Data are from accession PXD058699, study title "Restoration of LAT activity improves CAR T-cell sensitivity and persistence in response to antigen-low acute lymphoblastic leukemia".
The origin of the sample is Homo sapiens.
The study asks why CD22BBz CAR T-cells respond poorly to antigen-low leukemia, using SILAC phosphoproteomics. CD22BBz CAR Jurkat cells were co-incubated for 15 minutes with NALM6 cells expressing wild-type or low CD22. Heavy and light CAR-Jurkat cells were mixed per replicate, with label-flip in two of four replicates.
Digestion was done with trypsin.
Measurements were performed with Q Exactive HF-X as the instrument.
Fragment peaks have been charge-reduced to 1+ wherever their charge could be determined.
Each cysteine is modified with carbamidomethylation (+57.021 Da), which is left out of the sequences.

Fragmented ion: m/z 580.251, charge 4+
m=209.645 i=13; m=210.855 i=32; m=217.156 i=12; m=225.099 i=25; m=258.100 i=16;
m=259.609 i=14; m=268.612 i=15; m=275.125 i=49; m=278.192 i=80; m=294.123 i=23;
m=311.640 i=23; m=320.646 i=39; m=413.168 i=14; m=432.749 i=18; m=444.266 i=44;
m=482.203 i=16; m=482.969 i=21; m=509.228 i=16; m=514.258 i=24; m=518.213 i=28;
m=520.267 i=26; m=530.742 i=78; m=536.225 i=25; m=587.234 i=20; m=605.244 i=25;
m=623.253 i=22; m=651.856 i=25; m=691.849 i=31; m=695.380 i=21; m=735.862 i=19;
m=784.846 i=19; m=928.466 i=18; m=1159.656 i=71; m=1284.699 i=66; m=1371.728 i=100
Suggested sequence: HHSSSSQSGSSIQR(+6)HS(ph)PS(ph)PR(+6), 20% / HHSSSSQS(ph)GSSIQR(+6)HSPS(ph)PR(+6), 20% / HHSSSS(ph)QSGSSIQR(+6)HSPS(ph)PR(+6), 15% / HHSSS(ph)SQSGSSIQR(+6)HSPS(ph)PR(+6), 10%
Neutral mass: 2316.975 Da
Ions assigned for the leading candidate:
278.192  y2
275.125  b2
444.266  y4-98
518.213  b5-18
225.099  b4^2
605.244  b6-18
536.225  b5
623.253  b6
268.612  b5^2
259.609  b5-18^2